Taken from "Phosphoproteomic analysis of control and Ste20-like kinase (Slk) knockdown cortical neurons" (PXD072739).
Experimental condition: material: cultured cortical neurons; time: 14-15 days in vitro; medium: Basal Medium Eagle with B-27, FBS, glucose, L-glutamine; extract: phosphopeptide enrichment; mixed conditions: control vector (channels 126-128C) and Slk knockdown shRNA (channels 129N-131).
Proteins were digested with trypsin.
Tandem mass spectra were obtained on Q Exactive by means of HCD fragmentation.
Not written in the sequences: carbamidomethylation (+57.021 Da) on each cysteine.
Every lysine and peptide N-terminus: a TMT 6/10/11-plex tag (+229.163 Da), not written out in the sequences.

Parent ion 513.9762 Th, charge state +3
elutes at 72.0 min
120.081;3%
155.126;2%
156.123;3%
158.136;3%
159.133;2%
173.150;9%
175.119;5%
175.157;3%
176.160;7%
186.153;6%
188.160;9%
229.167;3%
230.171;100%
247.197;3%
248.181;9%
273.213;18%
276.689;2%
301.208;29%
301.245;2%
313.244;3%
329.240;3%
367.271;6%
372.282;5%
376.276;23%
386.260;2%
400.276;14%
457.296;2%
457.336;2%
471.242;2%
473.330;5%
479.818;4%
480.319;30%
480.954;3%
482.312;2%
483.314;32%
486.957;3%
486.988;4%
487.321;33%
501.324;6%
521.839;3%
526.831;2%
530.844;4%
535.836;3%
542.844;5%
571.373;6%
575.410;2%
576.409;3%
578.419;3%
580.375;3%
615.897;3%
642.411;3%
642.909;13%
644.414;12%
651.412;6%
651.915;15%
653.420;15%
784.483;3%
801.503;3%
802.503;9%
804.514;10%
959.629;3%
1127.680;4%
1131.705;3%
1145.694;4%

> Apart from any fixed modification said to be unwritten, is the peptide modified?
Yes, list phosphorylation on T3.

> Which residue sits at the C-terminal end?
That is lysine (K).

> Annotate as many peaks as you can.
{"y1": 376.28, "y2^2+": 367.27, "y4": 959.63, "y4^2+": 480.32, "b1": 301.21, "b2": 400.28, "y5-H3PO4^2+": 521.84, "y6-H3PO4^2+": 571.37, "b3-H3PO4": 483.31, "a1": 273.21, "a2": 372.28, "cleaved tag": 230.17}

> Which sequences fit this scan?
{"AVT(ph)PEKK": "99%"}

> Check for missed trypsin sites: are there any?
Missed sites: 1, after K6.

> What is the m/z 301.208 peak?
m/z 301.208 represents b1, namely the first residue (A), charge 1+.

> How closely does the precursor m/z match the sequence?
m/z (calc) = 513.9753; error = +1.7 ppm.